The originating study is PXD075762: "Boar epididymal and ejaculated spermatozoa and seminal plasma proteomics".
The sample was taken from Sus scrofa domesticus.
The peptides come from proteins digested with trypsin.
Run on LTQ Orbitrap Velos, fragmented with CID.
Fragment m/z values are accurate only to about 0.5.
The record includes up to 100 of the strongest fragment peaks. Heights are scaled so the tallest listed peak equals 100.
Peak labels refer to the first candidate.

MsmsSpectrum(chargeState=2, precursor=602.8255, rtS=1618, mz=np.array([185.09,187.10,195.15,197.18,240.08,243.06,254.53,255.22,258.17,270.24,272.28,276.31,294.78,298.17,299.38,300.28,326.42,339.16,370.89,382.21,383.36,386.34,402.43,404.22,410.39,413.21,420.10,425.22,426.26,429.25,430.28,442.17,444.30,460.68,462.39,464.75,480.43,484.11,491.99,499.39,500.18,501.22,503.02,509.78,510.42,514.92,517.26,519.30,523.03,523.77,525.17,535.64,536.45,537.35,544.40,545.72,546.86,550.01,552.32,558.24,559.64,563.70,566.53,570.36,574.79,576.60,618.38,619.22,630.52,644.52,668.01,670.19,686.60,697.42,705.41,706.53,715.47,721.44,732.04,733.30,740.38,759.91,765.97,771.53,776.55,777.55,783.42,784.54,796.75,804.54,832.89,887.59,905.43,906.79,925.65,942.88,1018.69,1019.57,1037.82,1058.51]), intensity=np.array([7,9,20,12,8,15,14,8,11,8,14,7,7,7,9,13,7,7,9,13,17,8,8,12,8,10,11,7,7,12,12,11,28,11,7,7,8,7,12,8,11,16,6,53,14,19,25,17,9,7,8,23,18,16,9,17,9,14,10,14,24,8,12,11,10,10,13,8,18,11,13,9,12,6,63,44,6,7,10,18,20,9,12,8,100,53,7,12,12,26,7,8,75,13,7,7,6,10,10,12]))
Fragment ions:
276.31 → y2
404.22 → y3
517.26 → y4
618.38 → y5
705.41 → y6
776.55 → y7
905.43 → y8
1018.69 → y9
509.78 → y9++
187.10 → b2
300.28 → b3
429.25 → b4
500.18 → b5
1058.51 → b10
258.17 → y2-H2O
386.34 → y3-H2O
499.39 → y4-H2O
670.19 → b7-H2O
783.42 → b8-H2O
272.28 → a3
777.55 → y7 isotope
Candidate sequences:
1) DALEASTLKEK - 99%
Chemical formula: C51H89N13O20
Monoisotopic mass: 1203.6347 Da
Precursor mass error: +1.5 ppm
Bond coverage: 9 of 10
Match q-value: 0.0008
Organism: Sus scrofa